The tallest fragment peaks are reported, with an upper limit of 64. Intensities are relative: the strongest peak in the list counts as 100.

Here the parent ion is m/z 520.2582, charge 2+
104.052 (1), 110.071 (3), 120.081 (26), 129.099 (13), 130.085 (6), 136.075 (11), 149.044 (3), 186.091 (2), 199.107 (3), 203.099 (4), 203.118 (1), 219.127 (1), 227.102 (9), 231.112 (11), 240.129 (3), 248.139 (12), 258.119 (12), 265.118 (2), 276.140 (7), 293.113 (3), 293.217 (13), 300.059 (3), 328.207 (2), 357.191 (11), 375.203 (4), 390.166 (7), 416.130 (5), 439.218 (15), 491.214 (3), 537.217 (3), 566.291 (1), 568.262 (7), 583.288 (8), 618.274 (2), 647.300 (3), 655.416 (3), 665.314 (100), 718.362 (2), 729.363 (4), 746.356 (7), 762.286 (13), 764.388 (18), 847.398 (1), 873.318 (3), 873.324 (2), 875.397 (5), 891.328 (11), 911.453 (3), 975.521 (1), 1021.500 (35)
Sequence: QFVPEYEK 99%
PTMs: none
Theoretical neutral mass: 1038.5022 Da
Precursor error: -0.4 ppm
Backbone bonds with an ion: 5 of 7
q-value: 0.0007
Measured neutral mass: 1038.502 Da
Fragment ions: 665.314 -> y5, 120.081 -> F immonium, 764.388 -> y6, 439.218 -> y3, 248.139 -> a2, 357.191 -> b3-H2O, 136.075 -> Y immonium, 227.102 -> internal PE, 583.288 -> b5-H2O, 568.262 -> y4, 390.166 -> internal PEY, 746.356 -> b6-H2O, 130.085 -> y1-NH3, 875.397 -> b7-H2O, 375.203 -> b3, 647.300 -> y5-H2O, 199.107 -> internal PE-CO, 293.113 -> internal EY, 911.453 -> y7, 265.118 -> internal EY-CO

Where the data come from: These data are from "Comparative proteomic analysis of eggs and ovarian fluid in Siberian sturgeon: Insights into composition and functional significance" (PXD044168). Source organism: Acipenser baerii. The protease here was trypsin. Spectra from Orbitrap Exploris 480.